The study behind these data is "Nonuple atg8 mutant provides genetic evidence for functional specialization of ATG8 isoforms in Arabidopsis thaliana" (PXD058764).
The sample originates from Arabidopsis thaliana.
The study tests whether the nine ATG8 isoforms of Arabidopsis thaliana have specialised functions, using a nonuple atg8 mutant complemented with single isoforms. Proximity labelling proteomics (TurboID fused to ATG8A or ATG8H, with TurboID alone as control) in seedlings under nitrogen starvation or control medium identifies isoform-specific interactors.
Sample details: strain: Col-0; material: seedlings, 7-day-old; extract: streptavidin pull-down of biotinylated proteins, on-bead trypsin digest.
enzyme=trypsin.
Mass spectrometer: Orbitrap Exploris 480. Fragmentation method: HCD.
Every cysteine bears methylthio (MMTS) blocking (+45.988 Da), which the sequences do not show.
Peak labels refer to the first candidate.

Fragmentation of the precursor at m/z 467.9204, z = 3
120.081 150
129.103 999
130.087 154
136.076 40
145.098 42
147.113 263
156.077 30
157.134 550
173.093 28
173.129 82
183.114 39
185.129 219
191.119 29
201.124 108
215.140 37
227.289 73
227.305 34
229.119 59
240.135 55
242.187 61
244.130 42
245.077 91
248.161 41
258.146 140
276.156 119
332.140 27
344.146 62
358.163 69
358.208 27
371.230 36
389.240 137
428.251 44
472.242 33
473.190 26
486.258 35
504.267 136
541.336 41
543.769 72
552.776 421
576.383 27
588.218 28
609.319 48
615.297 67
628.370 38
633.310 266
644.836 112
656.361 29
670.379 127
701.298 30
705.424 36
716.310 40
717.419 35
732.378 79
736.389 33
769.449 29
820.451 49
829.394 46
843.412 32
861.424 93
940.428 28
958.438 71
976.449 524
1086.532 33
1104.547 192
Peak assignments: 147.11 y1, 276.16 y2, 389.24 y3, 504.27 y4, 633.31 y5, 732.38 y6, 861.42 y7, 976.45 y8, 1104.55 y9, 552.78 y9++, 609.32 y10++, 644.84 y11++, 185.13 b2, 541.34 b5, 670.38 b6, 769.45 b7, 129.10 y1-H2O, 130.09 y1-NH3, 258.15 y2-H2O, 371.23 y3-H2O, 486.26 y4-H2O, 615.30 y5-H2O, 843.41 y7-H2O, 958.44 y8-H2O, 1086.53 y9-H2O, 543.77 y9-H2O++, 157.13 a2, 201.12 int. EV-CO, 229.12 int. EV, 242.19 int. IK, 244.13 int. KD, 245.08 int. DE, 344.15 int. DEV, 358.16 int. EVE, 428.25 int. AIKD, 472.24 int. KDEV, 473.19 int. DEVE
Putative IDs:
#1 LAIKDEVEDLEK (99%)
Molecular formula: C61H104N14O23 | Monoisotopic mass: 1400.7399 Da | Error: -0.4 ppm | Matched intensity: 83% | Order taken from the database: none